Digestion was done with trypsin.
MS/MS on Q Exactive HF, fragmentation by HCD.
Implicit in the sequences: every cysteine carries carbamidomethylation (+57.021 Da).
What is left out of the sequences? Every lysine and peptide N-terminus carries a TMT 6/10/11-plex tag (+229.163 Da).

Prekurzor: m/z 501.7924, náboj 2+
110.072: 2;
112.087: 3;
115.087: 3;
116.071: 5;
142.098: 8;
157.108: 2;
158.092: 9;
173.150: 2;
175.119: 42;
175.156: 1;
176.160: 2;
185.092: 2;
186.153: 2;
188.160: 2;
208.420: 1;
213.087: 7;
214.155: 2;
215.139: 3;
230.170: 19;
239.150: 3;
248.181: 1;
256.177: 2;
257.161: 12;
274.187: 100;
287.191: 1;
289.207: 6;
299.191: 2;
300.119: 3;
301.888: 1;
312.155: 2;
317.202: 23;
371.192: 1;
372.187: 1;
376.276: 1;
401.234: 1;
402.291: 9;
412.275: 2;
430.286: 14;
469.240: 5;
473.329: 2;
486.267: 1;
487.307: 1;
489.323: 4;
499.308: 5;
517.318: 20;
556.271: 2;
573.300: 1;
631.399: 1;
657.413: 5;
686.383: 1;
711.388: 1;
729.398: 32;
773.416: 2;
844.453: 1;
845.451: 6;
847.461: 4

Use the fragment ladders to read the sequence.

Neutral precursor mass: 1001.570 Da, from m/z 501.7924 at charge 2+.

Here is the y series, read from the C-terminus and starting from water plus a proton (19.018):
y1 175.119: +156.101 = R
y2 274.187: +99.068 = V
y4 486.267: +212.080 = a gap (could be D + P, in either order)
y5 573.300: +87.033 = S
y6 686.383: +113.083 = L/I
Last y ion to MH+: 316.19 = S with the terminal +229.16

For the b series, read from the N-terminus and start from a proton (1.007):
b1 317.202: +316.195 = S with the terminal +229.16
b2 430.286: +113.084 = L/I
b3 517.318: +87.032 = S
b5 729.398: +212.080 = a gap (could be D + P, in either order)
Subtract the last b ion from the whole peptide (MH+, less water): 255.17 = a gap (could be R + V, in either order)

So far the sequence reads SLS<212.080>VR, with masses in place of the unread parts. L = Leu or Ile.

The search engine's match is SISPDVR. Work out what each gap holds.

212.080 = PD (calculated 212.080)
Peptide mass: 1001.571 Da (calculated).

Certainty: 0.99
Peak annotations:
274.187	y_2
175.119	y_1
729.398	b_5
317.202	b_1
517.318	b_3
230.170	tag ion
430.286	b_2
257.161	y_2-NH3
402.291	a_2
158.092	y_1-NH3
213.087	int PD
289.207	a_1
469.240	y_4-NH3
499.308	b_3-H2O
489.323	a_3
300.119	int SPD
112.087	immonium R-NH3
256.177	y_2-H2O
312.155	int PDV
412.275	b_2-H2O
185.092	int SP
556.271	y_5-NH3
157.108	y_1-H2O
711.388	b_5-H2O
573.300	y_5
372.187	y_3-NH3
486.267	y_4
686.383	y_6